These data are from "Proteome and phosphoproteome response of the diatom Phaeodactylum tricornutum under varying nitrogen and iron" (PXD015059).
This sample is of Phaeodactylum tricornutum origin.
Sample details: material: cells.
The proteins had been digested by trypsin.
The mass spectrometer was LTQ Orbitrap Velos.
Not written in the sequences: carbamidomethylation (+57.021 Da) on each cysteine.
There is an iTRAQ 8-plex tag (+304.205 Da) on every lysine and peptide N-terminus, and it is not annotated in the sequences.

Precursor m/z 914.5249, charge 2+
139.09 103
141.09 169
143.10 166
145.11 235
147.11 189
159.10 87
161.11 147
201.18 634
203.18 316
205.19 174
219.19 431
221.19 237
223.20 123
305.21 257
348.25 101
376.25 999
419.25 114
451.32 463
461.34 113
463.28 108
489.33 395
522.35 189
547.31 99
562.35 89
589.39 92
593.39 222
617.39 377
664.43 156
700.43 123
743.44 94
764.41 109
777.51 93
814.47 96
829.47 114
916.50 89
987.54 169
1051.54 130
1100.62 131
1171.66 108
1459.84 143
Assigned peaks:
451.32	y1+
522.35	y2+
593.39	y3+
664.43	y4+
777.51	y5+
376.25	b1+
489.33	b2+
617.39	b3+
1051.54	b7+
700.43	b4-CH4SO+
829.47	b5-CH4SO+
916.50	b6-CH4SO+
987.54	b7-CH4SO+
1100.62	b8-CH4SO+
1171.66	b9-CH4SO+
348.25	a1+
461.34	a2+
589.39	a3+
305.21	cleaved tag
Call: ALQM(+15.99)ESALAAAK
How sure: very strong, 99%
Mods: oxidation on M4 | Chemical formula: C65[13C]14H138N20[15N]2O24S | Theoretical neutral mass: 1827.0385 Da | Backbone bonds with an ion: 8 of 11 | Protein match: Uncharacterized protein (PHATRDRAFT_12762, B7G0P4) | Protein's organism: Phaeodactylum tricornutum | Measured neutral mass: 1827.035 Da | Stretches of unproven order: M4-A7